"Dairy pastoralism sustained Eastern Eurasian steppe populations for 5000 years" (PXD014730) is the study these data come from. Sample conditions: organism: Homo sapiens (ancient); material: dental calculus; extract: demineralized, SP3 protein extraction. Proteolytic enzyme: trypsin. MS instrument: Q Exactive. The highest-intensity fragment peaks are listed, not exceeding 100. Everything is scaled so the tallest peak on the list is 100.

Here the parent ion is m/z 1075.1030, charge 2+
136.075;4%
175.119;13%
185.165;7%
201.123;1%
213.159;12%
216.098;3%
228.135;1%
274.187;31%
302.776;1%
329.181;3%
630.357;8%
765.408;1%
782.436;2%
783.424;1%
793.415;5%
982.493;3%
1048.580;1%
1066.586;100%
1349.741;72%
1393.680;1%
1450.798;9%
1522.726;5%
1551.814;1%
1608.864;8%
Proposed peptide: VLINTGTTPSVPPIEGLADVR (high)
Precursor error: +5.8 ppm
Share of listed intensity explained: 92%
Backbone bonds with an ion: 8 of 20
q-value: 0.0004
Observed mass: 2148.191 Da
Matched peaks: y1 = 175.119 | y2 = 274.187 | y6 = 630.357 | y10 = 1066.586 | y13 = 1349.741 | y14 = 1450.798 | y16 = 1608.864 | b2 = 213.159 | y10-H2O = 1048.580 | b8-H2O = 782.436 | b8-NH3 = 783.424 | a2 = 185.165 | NT internal = 216.098 | IN internal = 228.135 | INT internal = 329.181